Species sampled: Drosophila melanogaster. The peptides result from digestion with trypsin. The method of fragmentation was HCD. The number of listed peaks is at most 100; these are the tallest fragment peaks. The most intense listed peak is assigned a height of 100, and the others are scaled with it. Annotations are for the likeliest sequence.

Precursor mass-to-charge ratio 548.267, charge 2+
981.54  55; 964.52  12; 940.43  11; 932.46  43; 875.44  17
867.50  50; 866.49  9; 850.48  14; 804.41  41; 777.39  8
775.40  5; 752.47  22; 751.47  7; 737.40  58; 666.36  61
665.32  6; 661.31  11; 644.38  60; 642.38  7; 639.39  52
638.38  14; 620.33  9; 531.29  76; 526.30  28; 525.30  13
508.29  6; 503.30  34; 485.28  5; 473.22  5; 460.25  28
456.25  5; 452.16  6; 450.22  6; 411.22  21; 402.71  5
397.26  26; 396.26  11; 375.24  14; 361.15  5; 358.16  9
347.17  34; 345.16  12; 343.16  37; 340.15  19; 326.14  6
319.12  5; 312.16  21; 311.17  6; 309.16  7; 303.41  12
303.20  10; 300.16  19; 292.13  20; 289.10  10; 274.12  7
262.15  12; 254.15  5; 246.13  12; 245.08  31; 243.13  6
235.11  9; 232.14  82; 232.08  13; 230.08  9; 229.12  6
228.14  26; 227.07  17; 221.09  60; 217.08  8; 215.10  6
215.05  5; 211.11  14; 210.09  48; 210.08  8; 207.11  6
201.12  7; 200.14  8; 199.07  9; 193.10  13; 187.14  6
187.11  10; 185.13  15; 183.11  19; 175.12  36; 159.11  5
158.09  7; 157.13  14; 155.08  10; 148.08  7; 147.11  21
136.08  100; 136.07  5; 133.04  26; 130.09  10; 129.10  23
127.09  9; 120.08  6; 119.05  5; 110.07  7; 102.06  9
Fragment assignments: Imm-Y = 136.08, y2 = 232.14, y5 = 531.29, y6 = 644.38, b2 = 221.09, y9 = 932.46, y7 = 804.41, y1 = 175.12, y3 = 347.17, y4 = 460.25, Imm-C(cam) = 133.04, b3 = 292.13, internal ALN[Deamidated] = 300.16, y8 = 875.44, a2 = 193.10, internal AC[Carbamidomethyl]L = 345.16, internal GAC[Carbamidomethyl] = 289.10, y1-NH3 = 158.09, b3-H2O = 274.12, b4 = 452.16, y7^2+ = 402.71
Possible peptides: {"YGAC[Carbamidomethyl]LALN[Deamidated]GR": "near certain, 99%"}
PTMs: carbamidomethylation on C4 and deamidation on N8
Monoisotopic mass: 1094.5179 Da
Bonds covered: 9 of 9
Order taken from the database: none